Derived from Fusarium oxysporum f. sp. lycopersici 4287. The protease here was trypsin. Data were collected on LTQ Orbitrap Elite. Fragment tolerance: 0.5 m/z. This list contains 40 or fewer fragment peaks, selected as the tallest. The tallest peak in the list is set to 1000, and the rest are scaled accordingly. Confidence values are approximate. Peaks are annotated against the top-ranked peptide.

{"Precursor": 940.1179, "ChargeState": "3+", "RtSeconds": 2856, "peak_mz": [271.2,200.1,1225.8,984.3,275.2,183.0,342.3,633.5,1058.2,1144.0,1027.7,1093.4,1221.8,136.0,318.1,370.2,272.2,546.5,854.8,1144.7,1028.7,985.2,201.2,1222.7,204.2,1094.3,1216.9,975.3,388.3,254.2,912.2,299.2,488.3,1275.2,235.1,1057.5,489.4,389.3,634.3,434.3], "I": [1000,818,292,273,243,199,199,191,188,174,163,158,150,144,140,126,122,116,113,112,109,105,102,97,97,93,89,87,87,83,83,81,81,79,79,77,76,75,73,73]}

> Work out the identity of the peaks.
- 136.0: Y immonium
- 200.1: b2+
- 204.2: y2+
- 254.2: b3-NH3+
- 271.2: b3+
- 275.2: y3+
- 342.3: a4+
- 370.2: b4+
- 388.3: y4+
- 546.5: y6+
- 633.5: y7+
- 854.8: y18++
- 912.2: y19++
- 975.3: b20++ or y21-H2O++
- 984.3: y21++
- 1027.7: y11+
- 1028.7: y11+ 13C
- 1057.5: y22++
- 1093.4: y23++ or b22++
- 1144.0: y24++
- 1221.8: y13+
- 1222.7: y13+ 13C

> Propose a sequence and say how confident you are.
AQAVYTAFSGDNADSVGHGTHVSGTIAGK (very strong)